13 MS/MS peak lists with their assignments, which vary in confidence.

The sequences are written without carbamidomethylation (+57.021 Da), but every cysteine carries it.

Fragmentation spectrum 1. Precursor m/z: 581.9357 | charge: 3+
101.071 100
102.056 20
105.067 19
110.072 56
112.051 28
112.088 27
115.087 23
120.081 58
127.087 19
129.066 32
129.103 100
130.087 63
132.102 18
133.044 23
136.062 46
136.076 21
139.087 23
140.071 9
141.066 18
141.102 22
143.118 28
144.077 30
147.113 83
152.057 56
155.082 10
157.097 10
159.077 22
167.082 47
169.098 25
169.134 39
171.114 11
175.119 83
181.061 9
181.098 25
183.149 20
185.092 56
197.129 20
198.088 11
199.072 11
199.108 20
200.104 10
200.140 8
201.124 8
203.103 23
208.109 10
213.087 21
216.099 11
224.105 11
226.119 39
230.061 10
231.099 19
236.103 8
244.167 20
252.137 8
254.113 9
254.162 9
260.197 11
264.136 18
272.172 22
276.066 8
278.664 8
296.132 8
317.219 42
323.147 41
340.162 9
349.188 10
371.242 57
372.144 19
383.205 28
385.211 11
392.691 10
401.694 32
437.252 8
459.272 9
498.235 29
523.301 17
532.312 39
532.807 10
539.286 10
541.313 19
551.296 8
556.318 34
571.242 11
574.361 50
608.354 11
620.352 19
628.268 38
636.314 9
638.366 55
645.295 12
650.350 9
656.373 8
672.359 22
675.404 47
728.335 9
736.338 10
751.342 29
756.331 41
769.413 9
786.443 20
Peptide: TERDS[+79.9663]GQSQTGSLGLK 75%; T[+79.9663]ERDSGQSQTGSLGLK 20%
The fragments leave the site open.
Peak annotations (best match): 101.07 Q immonium, 129.10 y1-H2O, 147.11 y1, 130.09 y1-NH3, 574.36 y6, 675.40 y7, 317.22 y3, 756.33 b7-H3PO4, 628.27 b6-H3PO4, 112.09 R-NH3 immonium, 203.10 a2, 213.09 b2-H2O, 786.44 y8-NH3, 102.06 E immonium, 231.10 b2, 260.20 y2, 571.24 b5-H3PO4

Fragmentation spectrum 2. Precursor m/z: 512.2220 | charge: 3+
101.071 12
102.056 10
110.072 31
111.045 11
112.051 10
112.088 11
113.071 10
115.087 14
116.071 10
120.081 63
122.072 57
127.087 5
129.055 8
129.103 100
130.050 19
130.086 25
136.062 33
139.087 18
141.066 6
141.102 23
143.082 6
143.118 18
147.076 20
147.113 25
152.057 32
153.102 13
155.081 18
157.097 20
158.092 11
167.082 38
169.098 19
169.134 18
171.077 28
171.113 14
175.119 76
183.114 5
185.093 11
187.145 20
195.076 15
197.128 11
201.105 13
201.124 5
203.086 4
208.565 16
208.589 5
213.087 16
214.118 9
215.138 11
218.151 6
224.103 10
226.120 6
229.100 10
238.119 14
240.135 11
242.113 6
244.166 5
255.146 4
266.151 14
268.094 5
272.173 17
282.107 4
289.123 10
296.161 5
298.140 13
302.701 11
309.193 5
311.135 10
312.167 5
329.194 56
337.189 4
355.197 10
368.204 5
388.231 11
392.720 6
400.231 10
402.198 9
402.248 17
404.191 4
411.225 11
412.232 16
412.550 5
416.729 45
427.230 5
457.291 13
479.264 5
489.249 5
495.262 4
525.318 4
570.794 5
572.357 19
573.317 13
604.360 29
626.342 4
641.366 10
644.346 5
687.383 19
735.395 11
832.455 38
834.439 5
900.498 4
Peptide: S[+79.9663]TAS[+79.9663]PVPMFKPGR 55%; ST[+79.9663]AS[+79.9663]PVPMFKPGR 45%
The fragments leave the site open.
Peak annotations (best match): 175.12 y1, 120.08 F immonium, 329.19 y3, 416.73 y7(2+), 832.46 y7, 604.36 y5, 171.08 b2-H3PO4, 457.29 y4, 112.09 R-NH3 immonium, 158.09 y1-NH3, 735.40 y6, 242.11 b3-H3PO4, 312.17 y3-NH3, 368.20 y6(2+)

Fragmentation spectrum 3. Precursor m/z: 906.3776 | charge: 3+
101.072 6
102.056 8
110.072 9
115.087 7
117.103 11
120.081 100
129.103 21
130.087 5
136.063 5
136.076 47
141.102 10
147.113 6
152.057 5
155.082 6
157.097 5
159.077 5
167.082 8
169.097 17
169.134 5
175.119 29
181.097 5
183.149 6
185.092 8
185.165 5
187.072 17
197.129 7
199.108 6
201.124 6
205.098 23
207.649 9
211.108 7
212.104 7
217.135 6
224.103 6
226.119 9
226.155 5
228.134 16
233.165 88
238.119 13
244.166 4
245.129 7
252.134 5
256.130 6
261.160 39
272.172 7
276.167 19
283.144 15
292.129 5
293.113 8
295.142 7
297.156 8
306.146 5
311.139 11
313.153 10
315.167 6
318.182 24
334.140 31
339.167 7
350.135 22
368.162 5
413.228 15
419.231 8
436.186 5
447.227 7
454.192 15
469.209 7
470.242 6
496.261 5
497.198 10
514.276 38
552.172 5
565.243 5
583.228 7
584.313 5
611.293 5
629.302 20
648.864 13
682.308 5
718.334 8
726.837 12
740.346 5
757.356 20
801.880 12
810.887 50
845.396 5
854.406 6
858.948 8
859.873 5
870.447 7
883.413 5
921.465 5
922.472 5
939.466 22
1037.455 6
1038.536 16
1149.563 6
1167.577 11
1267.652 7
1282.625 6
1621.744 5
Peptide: IFGEYFGSPAS[+79.9663]TDEVS[+79.9663]LQDTHTR 45%; IFGEYFGSPAST[+79.9663]DEVS[+79.9663]LQDTHTR 35%; IFGEYFGS[+79.9663]PASTDEVS[+79.9663]LQDTHTR 20%
The fragments leave the site open.
Peak annotations (best match): 120.08 F immonium, 233.17 a2, 136.08 Y immonium, 261.16 b2, 514.28 y4, 334.14 internal FGE, 175.12 y1, 318.18 b3, 205.10 internal FG, 350.14 internal GEY, 939.47 y8-H3PO4, 757.36 b6, 629.30 y5, 276.17 y2, 187.07 internal GE, 169.10 internal PA, 1038.54 y9-H3PO4, 283.14 internal YF-CO, 413.23 y3, 238.12 internal SPA-H2O, 311.14 internal YF, 1167.58 y10-H3PO4, 313.15 internal GSPA, 141.10 internal PA-CO, 110.07 H immonium, 102.06 E immonium, 419.23 a4, 185.09 internal SP, 293.11 internal EY, 167.08 internal SP-H2O, 870.45 y7, 447.23 b4, 1282.63 y11-H3PO4, 256.13 internal SPA, 1037.46 y8, 470.24 y8-H3PO4(2+), 101.07 Q immonium, 496.26 y4-H2O, 159.08 internal GE-CO, 883.41 b8-H2O, 611.29 y5-H2O, 552.17 internal PAS[+79.9663]TD, 740.35 y6-NH3, 368.16 internal YFG, 157.10 internal SP-CO, 292.13 internal FGS, 306.15 y5-H2O(2+), 859.87 y15-H3PO4(2+)

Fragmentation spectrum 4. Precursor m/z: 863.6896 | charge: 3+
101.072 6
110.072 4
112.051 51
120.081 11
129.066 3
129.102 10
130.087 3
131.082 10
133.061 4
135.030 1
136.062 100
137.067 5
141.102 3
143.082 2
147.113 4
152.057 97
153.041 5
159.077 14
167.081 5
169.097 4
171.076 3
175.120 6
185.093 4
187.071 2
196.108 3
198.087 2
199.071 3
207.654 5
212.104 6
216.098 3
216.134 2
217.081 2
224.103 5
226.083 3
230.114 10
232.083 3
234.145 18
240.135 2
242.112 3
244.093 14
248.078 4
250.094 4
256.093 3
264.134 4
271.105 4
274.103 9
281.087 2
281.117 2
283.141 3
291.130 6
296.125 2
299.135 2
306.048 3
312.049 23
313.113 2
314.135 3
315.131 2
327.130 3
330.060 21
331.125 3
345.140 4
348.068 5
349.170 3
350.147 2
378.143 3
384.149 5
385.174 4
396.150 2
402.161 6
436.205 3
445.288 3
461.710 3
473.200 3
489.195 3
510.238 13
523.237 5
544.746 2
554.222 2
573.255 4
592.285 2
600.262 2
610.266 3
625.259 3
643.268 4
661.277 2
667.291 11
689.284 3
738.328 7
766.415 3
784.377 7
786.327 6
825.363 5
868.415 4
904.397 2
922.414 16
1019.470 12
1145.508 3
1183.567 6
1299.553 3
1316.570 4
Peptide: SADQSTAGDTQIGNGS[+79.9663]PPSAGSSSDSK 99%
Peak annotations: 234.15 y2, 922.41 y10, 244.09 internal AGD, 159.08 b2, 510.24 y11(2+), 1019.47 y11, 667.29 y7, 129.10 y1-H2O, 131.08 a2, 230.11 internal TAG, 274.10 b3, 738.33 y8, 212.10 internal TAG-H2O, 402.16 b4, 101.07 Q immonium, 523.24 y5, 825.36 y9, 384.15 b4-H2O, 573.26 y13-H3PO4(2+), 147.11 y1, 345.14 internal DTQ, 1316.57 y15-H3PO4, 643.27 b7-H2O, 1145.51 y13-H3PO4, 489.20 b5, 436.21 y4, 216.10 internal SAG, 461.71 y10(2+), 349.17 y3, 331.13 internal DQS, 327.13 internal DTQ-H2O, 130.09 y1-NH3, 256.09 b3-H2O, 610.27 y6, 216.13 y2-H2O, 315.13 internal ADQ, 313.11 internal DQS-H2O, 198.09 internal SAG-H2O, 661.28 b7, 904.40 y10-H2O, 544.75 y12-H3PO4(2+)

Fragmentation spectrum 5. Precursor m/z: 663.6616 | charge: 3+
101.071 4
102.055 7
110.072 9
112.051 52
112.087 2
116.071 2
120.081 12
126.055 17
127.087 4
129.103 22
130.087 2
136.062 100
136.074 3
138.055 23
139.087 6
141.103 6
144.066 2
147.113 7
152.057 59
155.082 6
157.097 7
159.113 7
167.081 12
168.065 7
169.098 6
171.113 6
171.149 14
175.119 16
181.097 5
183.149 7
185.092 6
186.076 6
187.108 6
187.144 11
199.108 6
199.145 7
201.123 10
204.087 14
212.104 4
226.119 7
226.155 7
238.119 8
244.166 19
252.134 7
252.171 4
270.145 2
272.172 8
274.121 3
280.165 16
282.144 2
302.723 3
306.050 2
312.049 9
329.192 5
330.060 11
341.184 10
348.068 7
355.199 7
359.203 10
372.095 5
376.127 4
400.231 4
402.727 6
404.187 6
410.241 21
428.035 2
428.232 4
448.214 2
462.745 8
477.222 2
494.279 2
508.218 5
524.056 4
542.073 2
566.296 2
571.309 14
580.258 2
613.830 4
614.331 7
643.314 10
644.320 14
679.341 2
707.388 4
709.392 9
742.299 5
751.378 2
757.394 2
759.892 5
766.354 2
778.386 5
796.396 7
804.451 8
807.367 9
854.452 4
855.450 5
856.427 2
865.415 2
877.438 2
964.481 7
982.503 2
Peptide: VVTGHSNTVSVTPTTPS[+79.9663]PK 98%
Peak annotations: 129.10 y1-H2O, 410.24 y4-H3PO4, 244.17 y2, 171.15 a2, 807.37 y7, 709.39 y7-H3PO4, 110.07 H immonium, 226.16 y2-H2O, 147.11 y1, 796.40 b8, 355.20 y7-H3PO4(2+), 964.48 b10-H2O, 157.10 y3-H3PO4(2+), 199.15 b2, 404.19 y7(2+), 508.22 y4, 778.39 b8-H2O, 130.09 y1-NH3, 982.50 b10

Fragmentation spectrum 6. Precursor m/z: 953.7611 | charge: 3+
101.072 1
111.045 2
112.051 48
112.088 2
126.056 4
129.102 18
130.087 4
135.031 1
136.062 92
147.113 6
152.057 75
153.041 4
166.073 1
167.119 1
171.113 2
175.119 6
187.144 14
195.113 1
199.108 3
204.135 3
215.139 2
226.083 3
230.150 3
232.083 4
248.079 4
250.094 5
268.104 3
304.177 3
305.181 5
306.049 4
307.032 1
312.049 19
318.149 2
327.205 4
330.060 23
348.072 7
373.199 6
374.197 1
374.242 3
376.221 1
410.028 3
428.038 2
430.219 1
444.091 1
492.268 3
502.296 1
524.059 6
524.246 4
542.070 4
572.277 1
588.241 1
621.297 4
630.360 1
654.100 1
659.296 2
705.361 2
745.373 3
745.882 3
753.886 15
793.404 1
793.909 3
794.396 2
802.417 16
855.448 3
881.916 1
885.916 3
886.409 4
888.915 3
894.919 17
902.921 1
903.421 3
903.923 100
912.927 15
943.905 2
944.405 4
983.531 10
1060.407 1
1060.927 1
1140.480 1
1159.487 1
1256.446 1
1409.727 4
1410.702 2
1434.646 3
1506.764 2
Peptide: TM[+15.9949]THTATSNT[+79.9663]NPPPSNQPQQQQGGIK 20%; TM[+15.9949]THTATS[+79.9663]NTNPPPSNQPQQQQGGIK 20%; TM[+15.9949]THTAT[+79.9663]SNTNPPPSNQPQQQQGGIK 20%; T[+79.9663]M[+15.9949]THTATSNTNPPPSNQPQQQQGGIK 15%
The fragments leave the site open.
Peak annotations (best match): 129.10 y1-H2O, 802.42 y15(2+), 753.89 y14(2+), 983.53 y9, 147.11 y1, 1409.73 y13, 524.25 b5-CH4SO, 130.09 y1-NH3, 374.24 y4, 492.27 y9(2+), 793.91 y15-NH3(2+), 745.37 y14-NH3(2+), 705.36 y13(2+), 1506.76 y14, 101.07 Q immonium, 630.36 y6, 588.24 b5, 502.30 y5, 1256.45 b11, 793.40 y15-H2O(2+)

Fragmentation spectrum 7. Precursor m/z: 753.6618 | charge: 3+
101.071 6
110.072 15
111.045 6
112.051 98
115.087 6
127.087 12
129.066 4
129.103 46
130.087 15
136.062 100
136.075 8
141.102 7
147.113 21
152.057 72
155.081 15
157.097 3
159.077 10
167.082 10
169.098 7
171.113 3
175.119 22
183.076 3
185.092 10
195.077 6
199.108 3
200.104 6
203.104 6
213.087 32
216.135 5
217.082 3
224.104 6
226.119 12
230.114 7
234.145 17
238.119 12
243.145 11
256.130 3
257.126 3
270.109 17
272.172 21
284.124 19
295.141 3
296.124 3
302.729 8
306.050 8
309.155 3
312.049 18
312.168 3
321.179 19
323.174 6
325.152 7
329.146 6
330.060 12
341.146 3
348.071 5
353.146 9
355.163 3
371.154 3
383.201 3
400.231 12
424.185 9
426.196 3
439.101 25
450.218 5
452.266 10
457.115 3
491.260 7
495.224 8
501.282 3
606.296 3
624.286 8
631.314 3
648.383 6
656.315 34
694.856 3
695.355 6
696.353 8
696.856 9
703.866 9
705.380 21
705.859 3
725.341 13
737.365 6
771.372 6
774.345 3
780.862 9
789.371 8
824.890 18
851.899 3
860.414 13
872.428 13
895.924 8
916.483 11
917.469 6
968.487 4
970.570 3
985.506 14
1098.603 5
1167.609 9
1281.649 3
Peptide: TGPDAAAQGMGGGARGS[+79.9663]ISSESSK 98%
Peak annotations: 129.10 y1-H2O, 147.11 y1, 321.18 y3, 824.89 y18-H3PO4(2+), 234.15 y2, 130.09 y1-NH3, 860.41 y19-H3PO4(2+), 725.34 y16-H3PO4(2+), 238.12 b3-H2O, 159.08 b2, 353.15 b4-H2O, 424.19 b5-H2O, 895.92 y20-H3PO4(2+), 789.37 y17-H3PO4(2+), 624.29 y6, 495.22 b6-H2O, 101.07 Q immonium, 737.37 y7, 450.22 y4, 216.14 y2-H2O, 371.15 b4, 256.13 b3, 774.35 y16(2+), 631.31 y14-H3PO4(2+)

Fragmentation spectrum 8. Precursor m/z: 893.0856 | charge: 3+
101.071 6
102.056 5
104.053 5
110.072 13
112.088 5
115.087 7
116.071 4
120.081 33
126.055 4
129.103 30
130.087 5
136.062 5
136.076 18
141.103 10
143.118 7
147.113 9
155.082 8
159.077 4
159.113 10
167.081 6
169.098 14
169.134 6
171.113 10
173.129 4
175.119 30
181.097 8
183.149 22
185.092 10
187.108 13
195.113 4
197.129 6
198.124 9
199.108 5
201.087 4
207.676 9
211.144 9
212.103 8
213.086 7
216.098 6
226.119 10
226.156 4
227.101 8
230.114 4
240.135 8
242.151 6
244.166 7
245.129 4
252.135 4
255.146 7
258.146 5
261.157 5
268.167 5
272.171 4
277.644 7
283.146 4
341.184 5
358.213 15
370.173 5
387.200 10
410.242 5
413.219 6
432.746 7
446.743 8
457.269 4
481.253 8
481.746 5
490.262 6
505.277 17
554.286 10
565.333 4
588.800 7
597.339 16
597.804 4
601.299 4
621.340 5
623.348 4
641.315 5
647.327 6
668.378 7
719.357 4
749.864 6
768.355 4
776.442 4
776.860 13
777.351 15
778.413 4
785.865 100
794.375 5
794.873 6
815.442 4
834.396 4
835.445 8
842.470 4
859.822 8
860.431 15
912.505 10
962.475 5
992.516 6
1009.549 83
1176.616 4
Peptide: RGS[+79.9663]RDAGPLSAGSSSSDPPFAPIPDR 75%; RGSRDAGPLS[+79.9663]AGSSSSDPPFAPIPDR 20%
The fragments leave the site open.
Peak annotations (best match): 785.87 b17-H3PO4(2+), 1009.55 y9, 120.08 F immonium, 175.12 y1, 183.15 internal PL-CO, 505.28 y9(2+), 597.34 y5, 777.35 b16(2+), 860.43 precursor-H3PO4(3+), 169.10 internal AP, 554.29 b5-H3PO4, 387.20 y3, 226.12 internal AGP, 912.51 y8, 185.09 internal DP-CO, 141.10 internal AP-CO, 211.14 internal PL, 155.08 internal GP, 446.74 b9-H3PO4(2+), 213.09 internal DP, 277.64 b5-H3PO4(2+), 668.38 y6, 216.10 internal SAG, 490.26 b10-H3PO4(2+), 413.22 internal PPFA, 992.52 y9-NH3, 370.17 y3-NH3, 112.09 R-NH3 immonium, 268.17 internal GPL, 641.32 b14-H3PO4(2+), 283.15 b3-H3PO4, 195.11 internal PP, 245.13 internal PF, 159.08 internal SA, 597.80 b13-H3PO4(2+), 834.40 b18-H3PO4(2+), 815.44 y7

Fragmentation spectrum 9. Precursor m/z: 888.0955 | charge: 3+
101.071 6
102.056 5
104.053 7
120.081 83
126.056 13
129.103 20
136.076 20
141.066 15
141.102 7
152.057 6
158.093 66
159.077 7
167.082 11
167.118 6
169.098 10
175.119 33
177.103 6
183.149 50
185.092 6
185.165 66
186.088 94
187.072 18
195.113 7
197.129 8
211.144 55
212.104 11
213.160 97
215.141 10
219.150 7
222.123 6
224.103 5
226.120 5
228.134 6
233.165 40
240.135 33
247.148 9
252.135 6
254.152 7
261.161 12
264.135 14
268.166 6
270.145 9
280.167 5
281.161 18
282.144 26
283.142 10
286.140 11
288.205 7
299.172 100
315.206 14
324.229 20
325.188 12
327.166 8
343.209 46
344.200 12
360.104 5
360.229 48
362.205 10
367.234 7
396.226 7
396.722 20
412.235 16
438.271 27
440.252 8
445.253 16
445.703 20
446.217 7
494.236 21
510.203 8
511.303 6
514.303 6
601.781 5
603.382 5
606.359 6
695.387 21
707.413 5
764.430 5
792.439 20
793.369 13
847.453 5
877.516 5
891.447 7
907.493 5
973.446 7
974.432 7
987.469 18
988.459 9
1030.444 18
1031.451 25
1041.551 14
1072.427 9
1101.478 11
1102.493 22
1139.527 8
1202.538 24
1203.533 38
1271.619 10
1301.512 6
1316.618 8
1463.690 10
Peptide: NAIPIINPATGITMTS[+79.9663]PPPSVS[+79.9663]PAR 45%; NAIPIINPATGITMT[+79.9663]SPPPSVS[+79.9663]PAR 35%; NAIPIINPATGIT[+79.9663]MTSPPPSVS[+79.9663]PAR 5%
The fragments leave the site open.
Peak annotations (best match): 299.17 b3, 186.09 b2, 158.09 a2, 343.21 y3, 175.12 y1, 438.27 internal PIIN, 282.14 b3-NH3, 494.24 y9(2+), 695.39 y7-H3PO4, 792.44 y8-H3PO4, 396.72 y8-H3PO4(2+), 324.23 internal IPI, 445.70 y8(2+), 281.16 b3-H2O, 987.47 y9, 445.25 y9-H3PO4(2+), 412.24 y4-H3PO4, 793.37 y7, 325.19 internal INP, 283.14 internal NPA, 270.15 internal PAT, 510.20 y4, 327.17 internal PATG, 440.25 internal PATGI, 104.05 M immonium, 396.23 b4, 252.14 internal PAT-H2O, 511.30 y5-H3PO4, 606.36 internal PIINPA

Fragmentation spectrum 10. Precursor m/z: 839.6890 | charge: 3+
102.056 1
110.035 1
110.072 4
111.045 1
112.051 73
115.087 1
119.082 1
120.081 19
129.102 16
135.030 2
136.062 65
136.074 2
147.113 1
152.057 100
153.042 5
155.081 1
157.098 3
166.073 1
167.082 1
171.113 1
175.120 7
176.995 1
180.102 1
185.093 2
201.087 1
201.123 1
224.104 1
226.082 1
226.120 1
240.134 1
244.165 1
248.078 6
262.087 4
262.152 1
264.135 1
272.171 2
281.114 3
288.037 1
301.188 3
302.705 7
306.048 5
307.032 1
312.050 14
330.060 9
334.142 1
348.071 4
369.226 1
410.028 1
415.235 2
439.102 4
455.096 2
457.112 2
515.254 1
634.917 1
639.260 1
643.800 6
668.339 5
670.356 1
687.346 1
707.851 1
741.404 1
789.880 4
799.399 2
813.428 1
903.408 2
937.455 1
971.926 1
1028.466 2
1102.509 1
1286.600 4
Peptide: VGS[+79.9663]SEEGS[+79.9663]PLKPSGAATDDRDGPK 45%; VGSS[+79.9663]EEGS[+79.9663]PLKPSGAATDDRDGPK 25%; VGS[+79.9663]S[+79.9663]EEGSPLKPSGAATDDRDGPK 15%
The fragments leave the site open.
Peak annotations (best match): 129.10 a2, 643.80 y13(2+), 1286.60 y13, 301.19 y3, 157.10 b2, 1028.47 y10-NH3, 903.41 y8, 244.17 y2, 1102.51 y11, 147.11 y1, 707.85 y14(2+), 226.12 b3-H3PO4, 687.35 y6, 102.06 E immonium

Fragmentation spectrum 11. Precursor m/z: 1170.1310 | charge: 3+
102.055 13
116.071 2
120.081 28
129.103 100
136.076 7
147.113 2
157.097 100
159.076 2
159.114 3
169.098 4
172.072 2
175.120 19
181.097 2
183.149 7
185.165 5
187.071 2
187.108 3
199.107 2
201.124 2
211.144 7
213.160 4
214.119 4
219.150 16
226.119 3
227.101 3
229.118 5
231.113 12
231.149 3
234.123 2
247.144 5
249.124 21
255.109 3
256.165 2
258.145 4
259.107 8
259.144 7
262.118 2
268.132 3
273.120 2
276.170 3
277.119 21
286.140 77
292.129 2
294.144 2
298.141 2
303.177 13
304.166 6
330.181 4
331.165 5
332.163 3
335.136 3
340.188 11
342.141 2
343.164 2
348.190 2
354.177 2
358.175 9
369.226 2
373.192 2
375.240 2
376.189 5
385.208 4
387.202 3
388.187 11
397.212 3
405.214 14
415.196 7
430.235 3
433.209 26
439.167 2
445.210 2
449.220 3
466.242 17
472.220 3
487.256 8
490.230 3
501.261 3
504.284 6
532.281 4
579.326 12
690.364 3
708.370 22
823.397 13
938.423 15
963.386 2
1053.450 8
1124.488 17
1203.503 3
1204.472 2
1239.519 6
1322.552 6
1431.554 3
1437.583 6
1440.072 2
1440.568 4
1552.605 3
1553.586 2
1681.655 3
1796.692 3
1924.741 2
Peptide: GVEFVGGGTSNGYNFKDEDDT[+79.9663]DADDDELYQR 90%
Peak annotations: 157.10 b2, 129.10 a2, 286.14 b3, 120.08 F immonium, 433.21 b4, 708.37 y5, 249.12 internal EF-CO, 277.12 internal EF, 175.12 y1, 1124.49 y9, 466.24 y3, 219.15 internal FV-CO, 938.42 y7, 405.21 a4, 823.40 y6, 303.18 y2, 102.06 E immonium, 579.33 y4, 358.18 internal VEF-H2O, 259.11 internal EF-H2O, 1053.45 y8, 415.20 b4-H2O, 136.08 Y immonium, 1239.52 y10, 504.28 a5, 1437.58 y12-H3PO4, 304.17 internal FVG, 247.14 internal FV, 376.19 internal VEF, 229.12 internal VE, 1440.57 y26-H3PO4(2+) 13C, 532.28 b5, 214.12 internal VGG, 258.15 a3, 1552.61 y13-H3PO4, 1796.69 y15-H3PO4, 335.14 internal NGY, 276.17 internal FK, 690.36 y5-H2O, 449.22 y3-NH3, 268.13 b3-H2O, 1681.66 y14-H3PO4, 234.12 internal NF-CO, 201.12 internal VE-CO, 1440.07 y26-H3PO4(2+), 172.07 internal NG, 262.12 internal NF, 273.12 internal GGGT, 187.07 internal DA, 159.08 internal GT, 292.13 internal YQ

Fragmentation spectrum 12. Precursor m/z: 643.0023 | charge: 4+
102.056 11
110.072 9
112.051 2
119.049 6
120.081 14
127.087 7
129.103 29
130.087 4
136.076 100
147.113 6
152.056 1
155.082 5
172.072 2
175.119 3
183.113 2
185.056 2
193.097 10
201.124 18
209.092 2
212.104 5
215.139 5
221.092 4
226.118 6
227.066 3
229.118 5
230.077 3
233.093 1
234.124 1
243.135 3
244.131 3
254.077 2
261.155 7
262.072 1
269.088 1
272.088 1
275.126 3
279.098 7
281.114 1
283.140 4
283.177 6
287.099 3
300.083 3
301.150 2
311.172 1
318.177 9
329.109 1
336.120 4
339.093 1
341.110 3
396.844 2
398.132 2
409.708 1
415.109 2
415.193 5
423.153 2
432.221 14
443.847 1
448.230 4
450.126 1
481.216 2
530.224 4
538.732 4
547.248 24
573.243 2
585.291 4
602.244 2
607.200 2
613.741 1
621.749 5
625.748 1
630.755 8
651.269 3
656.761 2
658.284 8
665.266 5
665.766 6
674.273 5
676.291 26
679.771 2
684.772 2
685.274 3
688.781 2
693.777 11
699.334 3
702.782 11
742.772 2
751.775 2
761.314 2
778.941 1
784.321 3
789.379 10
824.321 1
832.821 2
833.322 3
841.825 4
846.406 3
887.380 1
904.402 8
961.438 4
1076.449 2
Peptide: GPGVHHNFDDS[+79.9663]DSGYDLEDNGNK 98%
Peak annotations: 136.08 Y immonium, 129.10 y1-H2O, 676.29 y6, 547.25 y5, 201.12 internal DL-CO, 432.22 y4, 120.08 F immonium, 702.78 b14-H3PO4(2+), 102.06 E immonium, 789.38 y7, 193.10 internal GY-CO, 318.18 y3, 110.07 H immonium, 904.40 y8, 630.76 b12-H3PO4(2+), 658.28 y6-H2O, 127.09 a2, 279.10 internal YD, 261.16 y2, 283.18 a4, 147.11 y1, 212.10 b3, 155.08 b2, 674.27 b13-H3PO4(2+), 415.19 y4-NH3, 215.14 internal LE-CO, 229.12 internal DL, 841.83 b16-H3PO4(2+), 538.73 b10(2+), 448.23 b5, 130.09 y1-NH3, 530.22 y5-NH3, 221.09 internal GY, 585.29 b6, 336.12 internal GYD, 961.44 b9, 230.08 internal DN, 244.13 y2-NH3, 275.13 internal HH, 243.14 internal LE, 287.10 internal DNG, 784.32 b15-H3PO4(2+), 699.33 b7, 846.41 b8, 172.07 internal NG, 481.22 b9(2+), 1076.45 b10, 573.24 b11-H3PO4(2+), 742.77 b14-H2O(2+), 301.15 y3-NH3, 423.15 internal DSGY, 751.78 b14(2+), 887.38 y8-NH3, 311.17 b4

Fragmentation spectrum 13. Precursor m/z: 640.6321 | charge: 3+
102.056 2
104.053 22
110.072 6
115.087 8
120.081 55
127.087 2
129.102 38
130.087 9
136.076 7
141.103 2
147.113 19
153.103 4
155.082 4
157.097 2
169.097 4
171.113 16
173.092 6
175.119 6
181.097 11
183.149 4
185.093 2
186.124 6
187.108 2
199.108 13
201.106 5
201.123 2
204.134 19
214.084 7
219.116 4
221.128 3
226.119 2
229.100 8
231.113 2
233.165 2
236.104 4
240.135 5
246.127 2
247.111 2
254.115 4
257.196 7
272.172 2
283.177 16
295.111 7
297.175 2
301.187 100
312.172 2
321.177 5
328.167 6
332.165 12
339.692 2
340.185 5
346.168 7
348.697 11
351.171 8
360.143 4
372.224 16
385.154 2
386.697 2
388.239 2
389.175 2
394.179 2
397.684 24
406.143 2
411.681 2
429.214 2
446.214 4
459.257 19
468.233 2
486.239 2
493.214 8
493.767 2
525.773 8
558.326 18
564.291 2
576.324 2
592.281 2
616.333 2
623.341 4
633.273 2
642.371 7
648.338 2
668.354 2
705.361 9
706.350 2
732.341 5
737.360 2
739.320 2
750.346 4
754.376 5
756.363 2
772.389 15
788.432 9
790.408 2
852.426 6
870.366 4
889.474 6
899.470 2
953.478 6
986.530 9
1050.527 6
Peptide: KKSS[+79.9663]PMMPTFM[+15.9949]VSAPGK 75%; KKS[+79.9663]SPMMPTFM[+15.9949]VSAPGK 25%
The fragments leave the site open.
Peak annotations (best match): 301.19 y3, 120.08 F immonium, 129.10 b2(2+), 104.05 M immonium, 204.13 y2, 147.11 y1, 459.26 y5, 558.33 y6, 372.22 y4, 171.11 internal PT-CO, 283.18 y3-H2O, 772.39 b7-H3PO4, 199.11 internal PT, 181.10 internal PT-H2O, 130.09 y1-NH3, 705.36 y7, 788.43 y8-CH4SO, 986.53 y10-CH4SO, 525.77 y10(2+), 229.10 internal PM, 493.21 b4-H2O, 295.11 internal FM[+15.9949], 257.20 b2, 186.12 y2-H2O, 852.43 y8, 1050.53 y10, 953.48 y9, 889.47 y9-CH4SO, 201.11 internal PM-CO, 321.18 b6-H3PO4(2+), 155.08 internal PG, 360.14 internal PMM, 870.37 b7, 169.10 internal AP, 221.13 y5-H2O(2+), 739.32 b6, 493.77 y10-CH4SO(2+), 247.11 b4-H2O(2+), 386.70 b7-H3PO4(2+), 592.28 internal PTFM[+15.9949]V, 187.11 y2-NH3, 141.10 internal AP-CO, 226.12 internal APG, 394.18 internal FM[+15.9949]V, 468.23 y9-H2O(2+), 127.09 internal PG-CO

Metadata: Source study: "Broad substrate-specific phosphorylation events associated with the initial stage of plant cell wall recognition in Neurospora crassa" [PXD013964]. The sample originates from Neurospora crassa. The proteins had been digested by trypsin. Analysis was carried out on Q Exactive.